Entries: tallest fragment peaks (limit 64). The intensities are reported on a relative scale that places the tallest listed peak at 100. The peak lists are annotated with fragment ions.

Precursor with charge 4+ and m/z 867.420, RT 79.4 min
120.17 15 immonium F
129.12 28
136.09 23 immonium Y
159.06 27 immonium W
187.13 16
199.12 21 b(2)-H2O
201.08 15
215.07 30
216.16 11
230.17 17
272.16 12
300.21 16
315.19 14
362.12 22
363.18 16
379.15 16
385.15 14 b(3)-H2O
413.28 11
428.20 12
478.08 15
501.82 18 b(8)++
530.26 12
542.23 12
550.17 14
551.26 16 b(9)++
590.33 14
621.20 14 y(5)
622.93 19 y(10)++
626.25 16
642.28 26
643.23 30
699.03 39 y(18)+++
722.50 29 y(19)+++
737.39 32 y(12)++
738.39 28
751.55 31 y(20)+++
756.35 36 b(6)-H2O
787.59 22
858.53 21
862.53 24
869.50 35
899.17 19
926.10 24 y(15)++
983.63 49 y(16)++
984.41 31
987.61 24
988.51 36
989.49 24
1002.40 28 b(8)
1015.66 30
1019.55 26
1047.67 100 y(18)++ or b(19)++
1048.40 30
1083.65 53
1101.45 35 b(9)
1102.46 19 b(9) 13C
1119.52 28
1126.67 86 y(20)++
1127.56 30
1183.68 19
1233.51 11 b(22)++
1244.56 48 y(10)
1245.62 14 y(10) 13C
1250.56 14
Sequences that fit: {"ESWQDKVEVLSAGADDYVTKPFHIEEVM[+15.9949]AR picked at isotope +1": 0.35, "ESWQDKVEVLSAGADDYVTKPFHIEEVM[+15.9949]AR[+0.9840]": 0.05}
Precursor neutral mass: 3465.651 Da (M+1 peak)

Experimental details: Proteins were digested with trypsin. Acquisition details: instrument Orbitrap Fusion, fragmentation HCD. MS2 resolution: low (0.5 m/z tolerance).